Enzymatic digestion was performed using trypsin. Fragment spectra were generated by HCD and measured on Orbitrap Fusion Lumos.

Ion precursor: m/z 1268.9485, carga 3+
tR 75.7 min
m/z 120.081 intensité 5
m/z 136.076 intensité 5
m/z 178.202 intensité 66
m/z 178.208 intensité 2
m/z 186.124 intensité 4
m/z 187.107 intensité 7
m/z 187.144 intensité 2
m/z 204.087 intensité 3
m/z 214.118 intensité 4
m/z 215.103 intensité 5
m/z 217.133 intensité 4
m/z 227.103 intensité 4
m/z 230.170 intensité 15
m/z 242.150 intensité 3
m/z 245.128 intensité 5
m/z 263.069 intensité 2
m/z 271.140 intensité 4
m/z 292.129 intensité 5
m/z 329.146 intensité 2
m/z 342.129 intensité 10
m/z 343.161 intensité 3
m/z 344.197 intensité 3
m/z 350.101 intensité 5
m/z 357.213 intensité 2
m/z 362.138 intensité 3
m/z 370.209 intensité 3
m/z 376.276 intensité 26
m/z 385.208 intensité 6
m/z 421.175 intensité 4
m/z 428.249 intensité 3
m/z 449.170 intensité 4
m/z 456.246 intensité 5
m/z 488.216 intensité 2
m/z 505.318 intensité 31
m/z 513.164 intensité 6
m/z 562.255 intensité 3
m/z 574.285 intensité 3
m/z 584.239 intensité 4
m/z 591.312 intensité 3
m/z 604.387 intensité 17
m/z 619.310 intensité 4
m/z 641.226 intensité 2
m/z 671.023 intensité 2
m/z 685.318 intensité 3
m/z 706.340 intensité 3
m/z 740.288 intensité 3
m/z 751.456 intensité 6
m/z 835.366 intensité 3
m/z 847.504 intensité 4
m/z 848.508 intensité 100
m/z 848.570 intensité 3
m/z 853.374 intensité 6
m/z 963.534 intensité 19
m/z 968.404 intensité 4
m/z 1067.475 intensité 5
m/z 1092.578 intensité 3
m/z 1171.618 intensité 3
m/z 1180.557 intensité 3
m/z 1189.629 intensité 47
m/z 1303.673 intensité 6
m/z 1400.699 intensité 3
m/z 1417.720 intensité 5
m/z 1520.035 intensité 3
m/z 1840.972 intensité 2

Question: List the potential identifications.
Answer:
  DVLGAYSM[+15.9949]DVITSTSFGVNVDSLNNPEDPFVEK[+229.1629] | firm

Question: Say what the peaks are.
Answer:
* 120.081 = Imm-F
* 136.076 = Imm-Y
* 186.124 = internal VN-CO
* 187.107 = a2
* 214.118 = internal VN
* 215.103 = b2
* 217.133 = internal PF-CO
* 227.103 = internal PE
* 230.170 = intact tag
* 242.150 = internal LGA
* 245.128 = internal PF
* 263.069 = internal M[+15.9949]D
* 271.140 = internal GVN
* 292.129 = internal GAY
* 329.146 = internal NVD
* 342.129 = internal PED
* 344.197 = internal PFV
* 350.101 = internal SM[+15.9949]D
* 357.213 = a4
* 362.138 = internal M[+15.9949]DV
* 370.209 = internal GVNV
* 376.276 = y1
* 385.208 = b4
* 428.249 = a5
* 449.170 = internal SM[+15.9949]DV
* 456.246 = b5
* 505.318 = y2
* 513.164 = internal YSM[+15.9949]D
* 591.312 = a6
* 604.387 = y3
* 619.310 = b6
* 685.318 = internal PEDPFV
* 706.340 = b7
* 751.456 = y4
* 835.366 = b8-H2O
* 848.508 = y5
* 853.374 = b8
* 963.534 = y6
* 968.404 = b9
* 1067.475 = b10
* 1092.578 = y7
* 1171.618 = y8-H2O
* 1180.557 = b11
* 1189.629 = y8
* 1303.673 = y9
* 1400.699 = y10-NH3
* 1417.720 = y10

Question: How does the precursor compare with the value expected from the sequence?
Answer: The theoretical value, m/z 1268.9503, yields a relative error of -1.4 ppm.

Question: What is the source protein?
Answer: Cytochrome P450 3A11 (Cyp3a11, Q64459), residues 174 to 206.

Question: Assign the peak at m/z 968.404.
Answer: The ion at m/z 968.404 is b9, corresponding to the first 9 residues (DVLGAYSMD), charge 1+.

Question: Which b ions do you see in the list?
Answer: b2, b4, b5, b6, b7, b8, b9, b10 and b11.